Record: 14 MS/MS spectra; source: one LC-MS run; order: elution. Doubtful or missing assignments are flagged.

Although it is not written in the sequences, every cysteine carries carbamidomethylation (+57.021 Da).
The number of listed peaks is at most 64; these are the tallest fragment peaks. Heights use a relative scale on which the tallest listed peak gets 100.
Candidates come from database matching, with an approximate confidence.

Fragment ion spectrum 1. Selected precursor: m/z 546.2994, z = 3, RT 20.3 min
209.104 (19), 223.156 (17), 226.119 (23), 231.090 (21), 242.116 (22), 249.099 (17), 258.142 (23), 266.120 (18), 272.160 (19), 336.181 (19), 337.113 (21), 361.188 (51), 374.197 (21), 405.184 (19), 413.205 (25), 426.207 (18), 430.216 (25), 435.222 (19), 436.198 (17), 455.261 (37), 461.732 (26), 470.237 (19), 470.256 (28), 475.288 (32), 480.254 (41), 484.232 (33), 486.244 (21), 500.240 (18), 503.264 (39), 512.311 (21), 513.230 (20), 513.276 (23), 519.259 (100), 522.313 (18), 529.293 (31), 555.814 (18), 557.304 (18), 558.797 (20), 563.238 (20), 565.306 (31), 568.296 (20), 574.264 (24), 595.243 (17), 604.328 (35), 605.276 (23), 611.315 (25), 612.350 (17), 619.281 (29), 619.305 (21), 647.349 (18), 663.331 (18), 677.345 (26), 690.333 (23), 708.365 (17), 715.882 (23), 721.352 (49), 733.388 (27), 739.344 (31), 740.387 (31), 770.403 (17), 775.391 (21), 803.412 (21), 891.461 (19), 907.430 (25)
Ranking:
#1 VALTHGPTNVKPQM[+15.9949]K, probability 90%
Peak labels: {"y4": 519.259, "y5 +K": 647.349, "y12(2+)": 677.345, "y14(3+) +AL": 513.276, "b9": 891.461, "y4-CH4SO": 455.261}

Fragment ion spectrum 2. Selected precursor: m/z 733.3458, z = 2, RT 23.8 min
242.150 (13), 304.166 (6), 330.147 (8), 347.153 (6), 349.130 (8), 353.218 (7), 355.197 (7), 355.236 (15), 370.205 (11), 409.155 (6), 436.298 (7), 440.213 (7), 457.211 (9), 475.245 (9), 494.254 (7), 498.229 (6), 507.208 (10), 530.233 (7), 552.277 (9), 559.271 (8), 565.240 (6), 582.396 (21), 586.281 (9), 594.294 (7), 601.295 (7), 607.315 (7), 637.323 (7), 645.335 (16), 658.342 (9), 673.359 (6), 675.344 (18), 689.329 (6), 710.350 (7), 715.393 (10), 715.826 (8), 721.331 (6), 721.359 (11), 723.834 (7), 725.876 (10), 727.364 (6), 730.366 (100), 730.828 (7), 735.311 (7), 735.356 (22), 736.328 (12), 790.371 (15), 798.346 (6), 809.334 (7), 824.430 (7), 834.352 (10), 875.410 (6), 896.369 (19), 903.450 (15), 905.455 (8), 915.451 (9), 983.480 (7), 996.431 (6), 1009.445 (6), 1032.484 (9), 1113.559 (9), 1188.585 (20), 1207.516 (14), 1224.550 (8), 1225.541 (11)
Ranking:
#1 LQQSLSEM[+15.9949]ADEAK, probability 90%
Peak labels: {"y7": 809.334, "y8 +S": 896.369, "y9 +L": 1009.445, "y11 +QS": 1224.550, "b2 +LQ": 242.150, "b3 +Q": 370.205, "y10-CH4SO": 1032.484, "y11-NH3": 1207.516, "b4-NH3": 440.213}

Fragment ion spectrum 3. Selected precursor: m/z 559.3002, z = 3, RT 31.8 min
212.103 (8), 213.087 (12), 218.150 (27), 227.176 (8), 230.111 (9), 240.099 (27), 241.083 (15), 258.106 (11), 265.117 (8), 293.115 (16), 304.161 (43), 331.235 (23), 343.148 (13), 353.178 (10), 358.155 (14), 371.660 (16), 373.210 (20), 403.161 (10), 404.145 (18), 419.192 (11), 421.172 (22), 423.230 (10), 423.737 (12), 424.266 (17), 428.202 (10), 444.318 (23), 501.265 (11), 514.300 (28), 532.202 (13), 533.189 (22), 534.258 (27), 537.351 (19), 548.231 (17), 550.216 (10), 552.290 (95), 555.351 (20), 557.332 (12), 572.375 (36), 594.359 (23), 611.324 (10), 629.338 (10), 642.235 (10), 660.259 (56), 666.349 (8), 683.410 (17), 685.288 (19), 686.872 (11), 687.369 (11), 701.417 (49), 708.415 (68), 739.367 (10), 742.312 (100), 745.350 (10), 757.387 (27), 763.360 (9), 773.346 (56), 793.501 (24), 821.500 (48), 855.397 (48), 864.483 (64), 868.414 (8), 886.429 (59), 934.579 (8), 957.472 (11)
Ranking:
#1 RGPLLGNIIGHEDER, probability 99%
Peak labels: {"y2 +ER": 304.161, "y3 +D": 419.192, "y4 +E": 548.231, "y5 +H": 685.288, "y5(2+)": 343.148, "y6 +G": 742.312, "y6(2+)": 371.660, "y7 +I": 855.397, "y7(2+)": 428.202, "b4": 424.266, "b5 +L": 537.351, "b7 +GN": 708.415, "b8 +I": 821.500, "b9 +I": 934.579, "b13(2+)": 686.872, "a8": 793.501, "b13(2+) M+1": 687.369}

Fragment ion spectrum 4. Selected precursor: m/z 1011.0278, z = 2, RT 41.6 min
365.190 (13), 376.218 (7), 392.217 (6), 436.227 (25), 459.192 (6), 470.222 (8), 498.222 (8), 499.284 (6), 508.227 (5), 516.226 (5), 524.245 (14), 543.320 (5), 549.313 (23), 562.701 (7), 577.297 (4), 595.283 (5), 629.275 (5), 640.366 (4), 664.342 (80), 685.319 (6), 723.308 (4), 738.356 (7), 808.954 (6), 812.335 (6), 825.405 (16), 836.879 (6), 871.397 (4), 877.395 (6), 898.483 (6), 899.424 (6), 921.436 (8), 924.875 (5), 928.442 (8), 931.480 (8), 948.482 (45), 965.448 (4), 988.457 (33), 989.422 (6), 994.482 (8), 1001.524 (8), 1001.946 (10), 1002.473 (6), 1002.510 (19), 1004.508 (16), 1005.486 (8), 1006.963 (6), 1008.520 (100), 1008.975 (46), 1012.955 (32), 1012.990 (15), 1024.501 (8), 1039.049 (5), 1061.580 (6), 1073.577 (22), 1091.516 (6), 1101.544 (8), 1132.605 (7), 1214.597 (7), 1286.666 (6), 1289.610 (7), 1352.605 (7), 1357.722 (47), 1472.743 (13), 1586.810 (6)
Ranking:
#1 NIHALDPQAIPTTAAMASAK, probability 90%
Peak labels: {"y4": 376.218, "y10": 948.482, "y11 +I": 1061.580, "y12 +A": 1132.605, "y14 +PQ": 1357.722, "y15 +D": 1472.743, "b3 +NIH": 365.190, "b4 +A": 436.227, "b5 +L": 549.313, "b6 +D": 664.342, "b10": 1073.577, "b11-NH3(2+)": 577.297, "parent-NH3(2+)": 1002.510}

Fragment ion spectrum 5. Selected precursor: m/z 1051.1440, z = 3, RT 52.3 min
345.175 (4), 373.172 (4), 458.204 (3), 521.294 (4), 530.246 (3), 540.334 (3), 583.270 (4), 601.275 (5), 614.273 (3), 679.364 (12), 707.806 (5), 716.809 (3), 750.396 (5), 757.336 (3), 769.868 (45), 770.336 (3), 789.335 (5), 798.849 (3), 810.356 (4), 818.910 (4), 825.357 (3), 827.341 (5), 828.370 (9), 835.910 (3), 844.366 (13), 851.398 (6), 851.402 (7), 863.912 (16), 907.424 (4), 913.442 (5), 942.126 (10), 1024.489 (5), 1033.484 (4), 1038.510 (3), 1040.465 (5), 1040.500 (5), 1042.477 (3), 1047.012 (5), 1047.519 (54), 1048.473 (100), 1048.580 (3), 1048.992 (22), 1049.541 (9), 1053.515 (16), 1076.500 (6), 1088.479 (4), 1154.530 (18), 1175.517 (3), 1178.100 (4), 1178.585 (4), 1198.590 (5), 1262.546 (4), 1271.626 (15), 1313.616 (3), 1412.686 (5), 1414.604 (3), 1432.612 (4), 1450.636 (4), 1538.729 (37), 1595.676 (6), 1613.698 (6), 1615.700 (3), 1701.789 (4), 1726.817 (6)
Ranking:
#1 EVTEAANEPFSSSTYPQDGLDYAGTSSISK, probability 90%
Peak labels: {"y5": 521.294, "y7 +GT": 679.364, "y8 +A": 750.396, "y12": 1198.590, "y13 +D": 1313.616, "y15 +PQ": 1538.729, "y15(2+)": 769.868, "y16 +Y": 1701.789, "y16(2+)": 851.402, "y22(2+)": 1154.530, "b5": 530.246, "b6 +A": 601.275, "b8 +NE": 844.366, "b10 +PF": 1088.479, "b11 +S": 1175.517, "b12 +S": 1262.546, "b14 +ST": 1450.636, "b15 +Y": 1613.698, "b6-H2O": 583.270, "b8-NH3": 827.341, "b14-H2O": 1432.612, "b15-H2O": 1595.676, "int. TEAA": 373.172}

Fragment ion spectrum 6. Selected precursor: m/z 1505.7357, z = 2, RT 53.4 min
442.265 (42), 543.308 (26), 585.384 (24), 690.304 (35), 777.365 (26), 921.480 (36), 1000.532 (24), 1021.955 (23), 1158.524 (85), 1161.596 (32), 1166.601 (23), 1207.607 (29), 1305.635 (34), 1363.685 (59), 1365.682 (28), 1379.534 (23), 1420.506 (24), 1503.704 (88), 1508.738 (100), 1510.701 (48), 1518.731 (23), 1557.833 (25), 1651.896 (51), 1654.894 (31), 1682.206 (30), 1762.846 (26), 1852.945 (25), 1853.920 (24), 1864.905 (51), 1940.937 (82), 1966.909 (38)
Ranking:
#1 VTDSDATPGGGVTPGATPSGVTWDGLATPTPK, probability 60%
#2 none of these, probability 40%
Peak labels: {"y4": 442.265, "y5 +T": 543.308, "y19": 1852.945, "b7": 690.304, "b13": 1158.524}

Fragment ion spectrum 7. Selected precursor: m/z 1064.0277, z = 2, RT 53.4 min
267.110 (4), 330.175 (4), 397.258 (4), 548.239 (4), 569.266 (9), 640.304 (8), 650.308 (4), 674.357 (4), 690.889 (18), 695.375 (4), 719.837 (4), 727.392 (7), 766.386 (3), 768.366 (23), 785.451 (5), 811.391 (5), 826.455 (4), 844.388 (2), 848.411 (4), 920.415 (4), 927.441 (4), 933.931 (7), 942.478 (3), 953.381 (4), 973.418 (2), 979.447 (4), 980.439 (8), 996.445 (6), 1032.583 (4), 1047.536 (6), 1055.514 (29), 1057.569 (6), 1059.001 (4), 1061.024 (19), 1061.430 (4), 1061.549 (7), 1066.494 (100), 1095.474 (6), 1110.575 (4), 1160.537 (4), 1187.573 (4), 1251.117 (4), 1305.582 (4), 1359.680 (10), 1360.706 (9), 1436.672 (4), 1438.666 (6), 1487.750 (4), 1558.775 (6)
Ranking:
#1 TQTTHAQPDDLIDFFHLK, probability 90%
Peak labels: {"y3 +HLK": 397.258, "y8": 1032.583, "y11 +PDD": 1359.680, "y12 +Q": 1487.750, "y13 +A": 1558.775, "b5": 569.266, "b6 +A": 640.304, "b7 +Q": 768.366, "b9 +PD": 980.439, "b10 +D": 1095.474, "b10(2+)": 548.239, "b13 +LID": 1436.672, "y5-NH3": 674.357, "parent-NH3(2+)": 1055.514}

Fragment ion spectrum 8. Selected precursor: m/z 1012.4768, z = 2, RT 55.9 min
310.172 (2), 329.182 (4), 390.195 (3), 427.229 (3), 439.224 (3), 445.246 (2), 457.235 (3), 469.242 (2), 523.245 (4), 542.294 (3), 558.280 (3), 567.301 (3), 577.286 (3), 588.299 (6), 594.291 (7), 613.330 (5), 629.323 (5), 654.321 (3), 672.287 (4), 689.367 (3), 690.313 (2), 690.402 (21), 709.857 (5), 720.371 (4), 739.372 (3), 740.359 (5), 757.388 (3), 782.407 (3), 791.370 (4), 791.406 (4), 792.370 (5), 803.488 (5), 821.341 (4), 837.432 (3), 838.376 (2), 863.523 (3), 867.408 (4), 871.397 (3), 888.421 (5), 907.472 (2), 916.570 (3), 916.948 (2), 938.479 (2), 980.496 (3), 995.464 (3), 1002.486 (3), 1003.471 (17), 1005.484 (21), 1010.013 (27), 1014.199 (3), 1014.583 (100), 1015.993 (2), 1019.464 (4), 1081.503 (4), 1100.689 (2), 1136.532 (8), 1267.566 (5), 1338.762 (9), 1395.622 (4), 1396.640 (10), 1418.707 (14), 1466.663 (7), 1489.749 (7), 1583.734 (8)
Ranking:
#1 QSLQTAGAMMPEFLEGDAK, probability 90%
Peak labels: {"y4": 390.195, "y9": 1005.484, "y10 +M": 1136.532, "y11 +M": 1267.566, "y13 +GA": 1395.622, "y14 +A": 1466.663, "b3 +QSL": 329.182, "b4 +Q": 457.235, "b5 +T": 558.280, "b6 +A": 629.323, "b8 +GA": 757.388, "b9 +M": 888.421, "b10 +M": 1019.464, "b4-H2O": 439.224, "b8-H2O": 739.372, "b8-NH3": 740.359, "b9-NH3": 871.397, "parent-H2O(2+)": 1003.471}

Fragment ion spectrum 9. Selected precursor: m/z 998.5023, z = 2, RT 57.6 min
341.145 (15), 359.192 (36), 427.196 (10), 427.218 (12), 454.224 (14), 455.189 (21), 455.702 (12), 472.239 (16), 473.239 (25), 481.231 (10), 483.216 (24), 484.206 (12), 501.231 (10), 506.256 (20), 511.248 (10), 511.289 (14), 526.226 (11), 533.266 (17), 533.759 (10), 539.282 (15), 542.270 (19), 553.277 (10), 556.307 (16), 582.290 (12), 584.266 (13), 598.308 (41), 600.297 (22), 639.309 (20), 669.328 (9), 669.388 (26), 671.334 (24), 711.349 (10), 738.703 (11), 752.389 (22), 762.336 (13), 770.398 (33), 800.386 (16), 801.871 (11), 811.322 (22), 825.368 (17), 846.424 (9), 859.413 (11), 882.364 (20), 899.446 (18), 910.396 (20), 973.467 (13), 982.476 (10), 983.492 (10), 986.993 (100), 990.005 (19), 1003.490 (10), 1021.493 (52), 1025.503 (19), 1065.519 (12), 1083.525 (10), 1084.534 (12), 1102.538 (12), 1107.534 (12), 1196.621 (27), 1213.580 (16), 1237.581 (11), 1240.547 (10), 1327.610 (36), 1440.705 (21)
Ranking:
#1 ASGLNLINSTNLEYFPDK, probability 90%
Peak labels: {"y3 +PDK": 359.192, "y4 +F": 506.256, "y5 +Y": 669.328, "y8 +NLE": 1025.503, "y10 +ST": 1213.580, "y11 +N": 1327.610, "y12 +I": 1440.705, "b6": 556.307, "b7 +I": 669.388, "b6-NH3": 539.282, "parent-NH3(2+)": 990.005}

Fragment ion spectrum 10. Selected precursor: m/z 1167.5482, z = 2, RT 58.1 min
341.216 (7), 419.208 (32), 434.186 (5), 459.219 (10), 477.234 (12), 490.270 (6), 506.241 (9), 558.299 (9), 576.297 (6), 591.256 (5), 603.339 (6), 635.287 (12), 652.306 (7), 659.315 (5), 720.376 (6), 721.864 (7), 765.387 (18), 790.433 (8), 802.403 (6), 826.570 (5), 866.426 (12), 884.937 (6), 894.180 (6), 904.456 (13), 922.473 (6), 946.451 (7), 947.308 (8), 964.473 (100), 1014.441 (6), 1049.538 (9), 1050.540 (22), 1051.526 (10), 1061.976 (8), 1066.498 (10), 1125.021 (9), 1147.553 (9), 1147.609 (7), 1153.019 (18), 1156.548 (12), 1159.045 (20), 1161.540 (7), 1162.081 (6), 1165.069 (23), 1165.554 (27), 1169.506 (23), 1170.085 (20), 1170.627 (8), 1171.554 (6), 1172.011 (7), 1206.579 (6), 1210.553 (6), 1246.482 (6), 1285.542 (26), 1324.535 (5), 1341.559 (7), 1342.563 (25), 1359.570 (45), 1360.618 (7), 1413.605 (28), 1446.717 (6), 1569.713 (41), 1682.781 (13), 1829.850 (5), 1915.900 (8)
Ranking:
#1 AYGNVFIGVQPTFGYEGDPM[+15.9949]R, probability 90%
Peak labels: {"y3 +PM[+15.9949]R": 419.208, "y5 +GD": 591.256, "y11": 1285.542, "y12 +Q": 1413.605, "y14 +GV": 1569.713, "y15 +I": 1682.781, "y16 +F": 1829.850, "b6": 652.306, "b7 +I": 765.387, "b10 +GVQ": 1049.538, "b18": 1915.900, "b6-NH3": 635.287, "b9-NH3": 904.456, "parent-NH3(2+)": 1159.045}

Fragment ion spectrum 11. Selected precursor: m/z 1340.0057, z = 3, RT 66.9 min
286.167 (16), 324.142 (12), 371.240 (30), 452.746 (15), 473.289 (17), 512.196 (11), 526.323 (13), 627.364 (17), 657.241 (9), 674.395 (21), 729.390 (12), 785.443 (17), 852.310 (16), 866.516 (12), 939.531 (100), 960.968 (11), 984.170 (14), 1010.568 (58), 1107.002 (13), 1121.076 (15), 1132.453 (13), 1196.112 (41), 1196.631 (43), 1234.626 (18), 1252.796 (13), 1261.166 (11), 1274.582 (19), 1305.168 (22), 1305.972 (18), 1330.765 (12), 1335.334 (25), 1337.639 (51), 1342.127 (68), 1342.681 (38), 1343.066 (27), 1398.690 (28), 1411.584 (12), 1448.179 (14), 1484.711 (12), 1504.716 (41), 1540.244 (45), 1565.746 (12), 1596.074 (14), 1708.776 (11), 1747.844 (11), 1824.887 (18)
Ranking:
#1 IGELITTGYSSDSSSPNNSVHGSSAVFSLLAPIGEATPVR, probability 60%
#2 none of these, probability 40%
Peak labels: {"y3 +PVR": 371.240, "y7": 729.390, "y9 +PI": 939.531, "y10 +A": 1010.568, "b5": 526.323, "b6 +T": 627.364, "b8 +TG": 785.443, "b26(2+)": 1274.582, "b29(2+) +FSL": 1448.179, "b30(2+) +L": 1504.716, "b31(2+) +A": 1540.244}

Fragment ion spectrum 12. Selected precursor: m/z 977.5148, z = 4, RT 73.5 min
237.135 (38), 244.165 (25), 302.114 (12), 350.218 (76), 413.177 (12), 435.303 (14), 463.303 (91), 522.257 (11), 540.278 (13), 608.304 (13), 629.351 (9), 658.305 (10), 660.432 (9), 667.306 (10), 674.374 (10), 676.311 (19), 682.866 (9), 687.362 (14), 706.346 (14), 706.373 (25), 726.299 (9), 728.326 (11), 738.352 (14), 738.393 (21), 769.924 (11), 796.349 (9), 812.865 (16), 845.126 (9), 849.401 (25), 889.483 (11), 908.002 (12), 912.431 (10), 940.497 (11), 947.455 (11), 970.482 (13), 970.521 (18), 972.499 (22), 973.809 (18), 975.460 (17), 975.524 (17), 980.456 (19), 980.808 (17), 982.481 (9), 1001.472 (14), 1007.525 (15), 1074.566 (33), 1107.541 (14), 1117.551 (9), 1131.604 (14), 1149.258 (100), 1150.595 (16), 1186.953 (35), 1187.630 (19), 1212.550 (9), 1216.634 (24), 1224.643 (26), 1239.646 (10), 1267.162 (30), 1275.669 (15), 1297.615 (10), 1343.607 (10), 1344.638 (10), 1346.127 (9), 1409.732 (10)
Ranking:
#1 VHILPVDDTVEGVTGNLFDAYLKPYFLEAYRPVR, probability 90%
Peak labels: {"y12(2+)": 769.924, "y14(2+) +YL": 908.002, "y15(3+) +A": 629.351, "y17(2+) +FD": 1074.566, "y20(2+) +GNL": 1216.634, "y21(2+) +T": 1267.162, "y21(3+)": 845.126, "y24(2+) +EGV": 1409.732, "b2 +VH": 237.135, "b3 +I": 350.218, "b4 +L": 463.303, "b8": 889.483, "b12": 1275.669, "b14(2+) +VT": 738.393, "b9-H2O": 972.499}

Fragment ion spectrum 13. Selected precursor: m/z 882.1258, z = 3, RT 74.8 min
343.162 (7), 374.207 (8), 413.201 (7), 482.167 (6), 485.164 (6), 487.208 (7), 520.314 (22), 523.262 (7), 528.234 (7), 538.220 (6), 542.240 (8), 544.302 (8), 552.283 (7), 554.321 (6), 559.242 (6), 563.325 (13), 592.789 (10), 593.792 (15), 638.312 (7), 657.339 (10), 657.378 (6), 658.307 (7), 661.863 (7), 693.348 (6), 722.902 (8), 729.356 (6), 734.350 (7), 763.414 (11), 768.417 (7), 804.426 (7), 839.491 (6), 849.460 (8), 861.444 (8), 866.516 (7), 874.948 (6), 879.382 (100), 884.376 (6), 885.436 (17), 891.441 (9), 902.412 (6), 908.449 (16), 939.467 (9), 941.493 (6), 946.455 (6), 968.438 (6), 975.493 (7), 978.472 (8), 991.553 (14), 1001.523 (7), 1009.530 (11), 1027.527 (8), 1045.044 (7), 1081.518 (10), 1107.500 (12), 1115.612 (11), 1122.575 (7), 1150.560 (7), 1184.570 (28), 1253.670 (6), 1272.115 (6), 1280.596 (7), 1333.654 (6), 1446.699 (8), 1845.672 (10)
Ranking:
#1 HVAETVGVDLEELYVNIGWPLYK, probability 60%
#2 none of these, probability 40%
Peak labels: {"y4": 520.314, "y6 +GW": 763.414, "b9": 908.449, "b11 +LE": 1150.560, "b17(2+)": 941.493, "y18-H2O(2+)": 1045.044, "a11": 1122.575}

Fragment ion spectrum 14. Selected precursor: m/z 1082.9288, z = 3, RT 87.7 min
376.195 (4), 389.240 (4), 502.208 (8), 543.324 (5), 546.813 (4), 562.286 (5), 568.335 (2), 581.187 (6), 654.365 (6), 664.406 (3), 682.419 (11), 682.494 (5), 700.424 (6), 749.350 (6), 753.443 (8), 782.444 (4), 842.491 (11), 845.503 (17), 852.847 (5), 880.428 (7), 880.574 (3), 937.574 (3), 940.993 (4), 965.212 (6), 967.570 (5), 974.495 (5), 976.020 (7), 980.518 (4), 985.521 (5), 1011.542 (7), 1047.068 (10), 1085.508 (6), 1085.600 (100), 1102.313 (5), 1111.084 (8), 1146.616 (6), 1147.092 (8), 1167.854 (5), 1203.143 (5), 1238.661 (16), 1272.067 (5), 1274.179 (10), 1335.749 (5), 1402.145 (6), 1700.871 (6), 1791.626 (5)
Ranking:
#1 TITALSLAALAEAAAPYGIESFDSVLKPLWK, probability 60%
#2 none of these, probability 40%
Peak labels: {"y4": 543.324, "y20(2+)": 1111.084, "y22(2+) +LA": 1203.143, "y23(2+) +A": 1238.661, "y24(2+) +A": 1274.179, "b7": 700.424, "b9 +AA": 842.491, "b7-H2O": 682.419, "b8-H2O": 753.443, "b10-H2O": 937.574}

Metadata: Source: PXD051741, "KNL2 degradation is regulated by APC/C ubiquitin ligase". Species sampled: Arabidopsis thaliana. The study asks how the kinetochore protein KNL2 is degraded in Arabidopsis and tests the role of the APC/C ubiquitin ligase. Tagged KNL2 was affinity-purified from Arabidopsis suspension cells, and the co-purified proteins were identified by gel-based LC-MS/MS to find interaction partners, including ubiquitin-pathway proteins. Recorded for this sample: extract: IgG bead affinity purification, in-gel tryptic digest. Digestion protease: trypsin. Instrument used: maXis.